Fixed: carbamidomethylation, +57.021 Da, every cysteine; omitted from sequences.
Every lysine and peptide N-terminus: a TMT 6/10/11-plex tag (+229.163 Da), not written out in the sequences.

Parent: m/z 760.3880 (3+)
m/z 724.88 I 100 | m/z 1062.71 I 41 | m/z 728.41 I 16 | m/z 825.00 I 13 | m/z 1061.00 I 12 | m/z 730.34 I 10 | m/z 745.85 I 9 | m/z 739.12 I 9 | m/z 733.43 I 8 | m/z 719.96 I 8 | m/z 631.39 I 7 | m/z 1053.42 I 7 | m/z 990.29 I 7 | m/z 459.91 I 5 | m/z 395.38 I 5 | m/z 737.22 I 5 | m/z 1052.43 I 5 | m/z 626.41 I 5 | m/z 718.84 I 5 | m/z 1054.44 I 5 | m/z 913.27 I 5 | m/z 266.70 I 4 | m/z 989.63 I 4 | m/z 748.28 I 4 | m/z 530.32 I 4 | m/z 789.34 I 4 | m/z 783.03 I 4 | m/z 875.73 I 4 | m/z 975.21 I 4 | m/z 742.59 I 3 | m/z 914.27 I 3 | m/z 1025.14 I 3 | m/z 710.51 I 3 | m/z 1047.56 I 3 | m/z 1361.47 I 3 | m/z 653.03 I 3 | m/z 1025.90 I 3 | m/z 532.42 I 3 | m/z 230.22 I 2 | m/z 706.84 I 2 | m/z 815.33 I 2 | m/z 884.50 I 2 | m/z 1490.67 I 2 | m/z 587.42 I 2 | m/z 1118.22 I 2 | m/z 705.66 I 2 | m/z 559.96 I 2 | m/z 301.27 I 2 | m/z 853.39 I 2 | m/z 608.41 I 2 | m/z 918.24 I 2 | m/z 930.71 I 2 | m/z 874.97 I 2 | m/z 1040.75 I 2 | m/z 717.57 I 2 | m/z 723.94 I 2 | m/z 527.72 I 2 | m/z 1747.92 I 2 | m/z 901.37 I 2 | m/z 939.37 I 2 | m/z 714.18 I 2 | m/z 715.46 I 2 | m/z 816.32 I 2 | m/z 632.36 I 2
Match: ATQTPSCWAEEGAEKR
Confidence: 99%
Alternative assignments: none
Elemental formula: C91[13C]8H157N25[15N]2O32S; Mass error: +0.2 ppm; Matched intensity: 27%; Organism: Homo sapiens
Peak labels: 728.41 = b5, 825.00 = y12^2, 745.85 = b11^2, 631.39 = b4, 990.29 = y15^2, 459.91 = y6^2, 395.38 = y5^2, 266.70 = y2^2, 530.32 = b3, 789.34 = y5, 875.73 = y13^2, 710.51 = b5-H2O, 1047.56 = y7, 1361.47 = b10, 653.03 = y9^2, 532.42 = y2, 815.33 = b6, 1490.67 = b11, 559.96 = y8^2, 301.27 = b1, 1747.92 = b14, 632.36 = b4 iso1

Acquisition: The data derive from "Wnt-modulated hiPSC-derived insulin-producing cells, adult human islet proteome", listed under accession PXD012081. Sample origin: Homo sapiens. Sample details: run type: fraction series; material: hiPSC-derived pancreatic endocrine cells and adult pancreatic islets (mixed in TMT pool); extract: basic pH reversed-phase peptide fraction. Proteins were subjected to digestion with trypsin. Acquisition details: instrument Orbitrap Fusion, fragmentation CID. Fragments were measured at unit resolution, so match them within 0.5 m/z.